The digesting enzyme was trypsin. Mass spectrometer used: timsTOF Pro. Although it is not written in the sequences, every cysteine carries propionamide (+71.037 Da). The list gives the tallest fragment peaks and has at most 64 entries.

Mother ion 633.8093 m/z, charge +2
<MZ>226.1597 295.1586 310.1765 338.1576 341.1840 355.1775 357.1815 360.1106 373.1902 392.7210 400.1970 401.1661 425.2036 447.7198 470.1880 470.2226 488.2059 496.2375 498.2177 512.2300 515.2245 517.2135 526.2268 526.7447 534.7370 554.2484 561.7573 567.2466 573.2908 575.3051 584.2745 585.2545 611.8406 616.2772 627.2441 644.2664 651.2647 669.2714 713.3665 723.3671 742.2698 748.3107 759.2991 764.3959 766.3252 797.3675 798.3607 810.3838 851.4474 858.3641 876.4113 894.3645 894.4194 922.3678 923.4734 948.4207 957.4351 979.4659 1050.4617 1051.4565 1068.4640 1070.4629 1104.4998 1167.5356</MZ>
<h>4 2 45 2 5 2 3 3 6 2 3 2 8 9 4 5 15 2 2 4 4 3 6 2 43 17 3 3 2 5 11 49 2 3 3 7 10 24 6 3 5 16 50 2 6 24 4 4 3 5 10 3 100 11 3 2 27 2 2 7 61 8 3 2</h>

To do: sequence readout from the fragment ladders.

The precursor ion (m/z 633.8093, charge 2+) has a neutral mass of 1265.604 Da.

y series, reading in from the C-terminus, initial value water plus a proton (19.018):
y2 310.1765: +291.1587 = possibly K + Y
y3 425.2036: +115.0271 = D
y4 554.2484: +129.0448 = E
y5 669.2714: +115.0230 = D
y6 797.3675: +128.0961 = K
y7 894.4194: +97.0519 = P
y8 1068.4640: +174.0446 = C(+71.04)
y9 1167.5356: +99.0716 = V
Difference between MH+ and the last y ion: 99.08 = V

We read the b series from the N-terminus, starting from a proton (1.007):
b ion 373.1902: +372.1829 = a gap, left open
b ion 713.3665: +340.1763 = a gap, left open
b ion 957.4351: +244.0686 = possibly D + E, or M(+15.99) + P
Beyond the last b ion, up to the whole peptide (MH+, less water): 291.17 = possibly K + Y

Putting the steps together: VVCPKDED[gap 291.1587]. This is not a full sequence.

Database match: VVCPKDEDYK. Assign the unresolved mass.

YK accounts for the 291.1587 gap (calc. 291.158).
The whole peptide comes to 1265.596 Da, against 1265.604 measured.

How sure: 0.99
Ion assignments: 894.42 (y_7), 1068.46 (y_8), 585.25 (int. PKDED), 310.18 (y_2), 534.74 (y_8²⁺), 957.44 (b_8), 797.37 (y_6), 669.27 (y_5), 554.25 (y_4), 748.31 (int. PKDEDY), 584.27 (y_9²⁺), 651.26 (y_5-H2O), 876.41 (y_7-H2O), 425.20 (y_3), 373.19 (b_3), 713.37 (b_6), 526.23 (y_8-NH3²⁺), 470.22 (int. PKDE), 341.18 (int. PKD), 515.22 (int. CPKD), 1167.54 (y_9), 1050.46 (y_8-H2O), 355.18 (b_3-H2O)